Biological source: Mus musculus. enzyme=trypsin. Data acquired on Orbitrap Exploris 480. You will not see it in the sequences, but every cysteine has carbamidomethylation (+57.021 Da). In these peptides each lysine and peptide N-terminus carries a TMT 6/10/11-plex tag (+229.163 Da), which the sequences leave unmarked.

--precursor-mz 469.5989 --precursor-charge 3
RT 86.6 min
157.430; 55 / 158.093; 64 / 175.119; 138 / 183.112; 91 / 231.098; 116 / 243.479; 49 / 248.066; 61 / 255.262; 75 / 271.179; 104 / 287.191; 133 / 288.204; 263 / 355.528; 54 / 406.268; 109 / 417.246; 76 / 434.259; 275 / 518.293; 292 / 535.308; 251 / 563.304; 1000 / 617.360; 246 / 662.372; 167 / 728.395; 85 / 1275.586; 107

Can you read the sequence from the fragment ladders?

Neutral precursor mass: 1405.775 Da, from m/z 469.5989 at charge 3+.

y ions, from the C-terminus, starting at water plus a proton (19.018):
y1 175.119: +156.101 = R
y2 288.204: +113.085 = L/I
y3 417.246: +129.042 = E
y4 518.293: +101.047 = T
y5 617.360: +99.067 = V
Going from the last y ion to the whole peptide (MH+): 789.42 = an unassigned stretch

b series from the N-terminal end, starting value H+ (1.007):
b1 287.191: +286.184 = G with the terminal +229.16
b2 434.259: +147.068 = F
b3 563.304: +129.045 = E
b4 662.372: +99.068 = V

The complement of y 617.360 lies 128.06 from b 662.372: Q

GFEVQVTELR, calculated mass 1405.777 Da, is the peptide that was matched. The masses do not tell L from I, so that choice is not read from the ladders.

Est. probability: 99%
What each peak is: y(1)-NH3 158.09; y(1) 175.12; TE internal 231.10; y(2)-NH3 271.18; b(1) 287.19; y(2) 288.20; a(2) 406.27; y(3) 417.25; b(2) 434.26; y(4) 518.29; a(3) 535.31; b(3) 563.30; y(5) 617.36; b(4) 662.37; y(6)-NH3 728.40